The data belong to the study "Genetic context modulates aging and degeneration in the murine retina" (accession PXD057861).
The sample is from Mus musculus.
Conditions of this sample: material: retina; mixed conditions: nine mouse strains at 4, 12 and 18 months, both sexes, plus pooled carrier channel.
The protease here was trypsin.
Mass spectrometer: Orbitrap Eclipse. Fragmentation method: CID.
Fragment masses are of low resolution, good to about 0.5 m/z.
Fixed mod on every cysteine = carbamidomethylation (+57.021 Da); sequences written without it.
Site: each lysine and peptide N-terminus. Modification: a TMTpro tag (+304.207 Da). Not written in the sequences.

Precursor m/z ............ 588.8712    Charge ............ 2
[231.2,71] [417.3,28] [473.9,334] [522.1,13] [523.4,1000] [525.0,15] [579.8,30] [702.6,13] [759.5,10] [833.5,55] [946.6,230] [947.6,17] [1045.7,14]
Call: LLGNMIVI
Estimated confidence: very likely
Also possible: n/a
Error: +0.5 ppm; Neutral mass: 1175.728 Da; Peptide ends: one end was not made by the enzyme
Fragment ions: [(231.2, "y2"), (759.5, "y7"), (702.6, "b4"), (833.5, "b5"), (946.6, "b6"), (1045.7, "b7"), (579.8, "p-H2O 2+"), (947.6, "b6 13C")]